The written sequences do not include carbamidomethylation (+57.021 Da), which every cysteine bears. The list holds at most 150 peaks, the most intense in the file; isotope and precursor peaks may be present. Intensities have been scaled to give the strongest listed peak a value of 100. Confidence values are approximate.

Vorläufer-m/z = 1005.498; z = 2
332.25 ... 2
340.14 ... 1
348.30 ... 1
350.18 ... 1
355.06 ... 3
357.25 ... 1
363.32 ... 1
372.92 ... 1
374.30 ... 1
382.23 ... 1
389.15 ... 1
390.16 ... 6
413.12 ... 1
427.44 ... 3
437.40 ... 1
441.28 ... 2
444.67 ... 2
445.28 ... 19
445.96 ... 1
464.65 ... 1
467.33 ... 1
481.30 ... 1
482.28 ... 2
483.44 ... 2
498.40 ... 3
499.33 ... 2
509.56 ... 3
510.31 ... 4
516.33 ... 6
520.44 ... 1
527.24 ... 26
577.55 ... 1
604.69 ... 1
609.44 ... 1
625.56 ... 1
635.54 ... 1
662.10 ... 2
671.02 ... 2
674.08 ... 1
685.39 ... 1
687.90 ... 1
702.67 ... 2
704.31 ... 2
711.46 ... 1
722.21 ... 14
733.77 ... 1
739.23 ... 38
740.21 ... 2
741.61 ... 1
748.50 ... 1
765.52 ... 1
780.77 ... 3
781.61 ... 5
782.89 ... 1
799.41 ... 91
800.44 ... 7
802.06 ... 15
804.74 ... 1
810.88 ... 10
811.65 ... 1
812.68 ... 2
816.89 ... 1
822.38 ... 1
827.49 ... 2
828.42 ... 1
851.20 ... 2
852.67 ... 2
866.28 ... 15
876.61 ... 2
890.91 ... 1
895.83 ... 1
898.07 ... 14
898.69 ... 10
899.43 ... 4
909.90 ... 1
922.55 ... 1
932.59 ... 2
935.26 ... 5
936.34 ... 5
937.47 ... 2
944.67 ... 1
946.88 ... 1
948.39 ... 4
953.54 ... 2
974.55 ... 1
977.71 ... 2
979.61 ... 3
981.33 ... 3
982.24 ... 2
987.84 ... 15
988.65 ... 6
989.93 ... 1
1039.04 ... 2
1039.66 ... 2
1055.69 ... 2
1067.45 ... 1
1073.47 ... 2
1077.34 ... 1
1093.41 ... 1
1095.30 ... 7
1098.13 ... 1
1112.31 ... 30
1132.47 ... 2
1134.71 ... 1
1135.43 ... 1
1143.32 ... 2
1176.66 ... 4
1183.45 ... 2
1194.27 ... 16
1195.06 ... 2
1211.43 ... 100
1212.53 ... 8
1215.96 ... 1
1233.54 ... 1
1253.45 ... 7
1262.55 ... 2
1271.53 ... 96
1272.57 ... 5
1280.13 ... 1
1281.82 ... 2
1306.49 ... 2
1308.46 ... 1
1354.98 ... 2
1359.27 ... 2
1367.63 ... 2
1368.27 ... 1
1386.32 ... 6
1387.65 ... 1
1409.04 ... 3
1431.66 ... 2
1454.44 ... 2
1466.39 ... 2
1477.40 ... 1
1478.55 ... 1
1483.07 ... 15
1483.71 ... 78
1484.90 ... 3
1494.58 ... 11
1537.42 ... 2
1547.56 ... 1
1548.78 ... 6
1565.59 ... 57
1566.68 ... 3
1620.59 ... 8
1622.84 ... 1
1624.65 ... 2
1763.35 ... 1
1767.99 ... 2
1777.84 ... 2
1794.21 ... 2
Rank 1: NFQHPDPYIVPWAPGGSK [99%]
Chemical formula: C95H132N24O25 | Share of listed intensity explained: 74% | Bonds covered: 8 of 17 | Protein: NADH dehydrogenase [ubiquinone] 1 beta subcomplex subunit 9 (Os06g0714100, A0A0P0X117) | Position in protein: 75-92 | Stretches of unproven order: F2-Q3, P5-D6, P7-I9, P11-W12, P14-K18
Ions assigned: 390.16 b3, 445.28 y5, 516.33 y6, 527.24 b4, 722.21 b6-NH3, 739.23 b6, 740.21 b6 13C, 799.41 y8, 800.44 y8 13C, 802.06 y15-H2O^2, 810.88 y15^2, 866.28 y16-H2O^2 or y16-NH3^2, 898.07 y9, 948.39 y17^2, 981.33 b8-H2O, 1095.30 b9-NH3, 1112.31 b9, 1194.27 b10-NH3, 1211.43 b10, 1212.53 b10 13C, 1253.45 y12-H2O, 1271.53 y12, 1272.57 y12 13C, 1483.71 y14, 1484.90 y14 13C, 1494.58 b12, 1548.78 b13-NH3, 1565.59 b13, 1566.68 b13 13C, 1620.59 y15

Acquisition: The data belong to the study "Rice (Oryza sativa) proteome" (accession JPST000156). This sample is of Oryza sativa origin. Sample details: material: undifferentiated cultured cells; extract: tryptic digest; fraction: IEF fraction 4. Enzyme used for proteolysis: trypsin. Run on LTQ Orbitrap. Fragment tolerance: 0.5 m/z.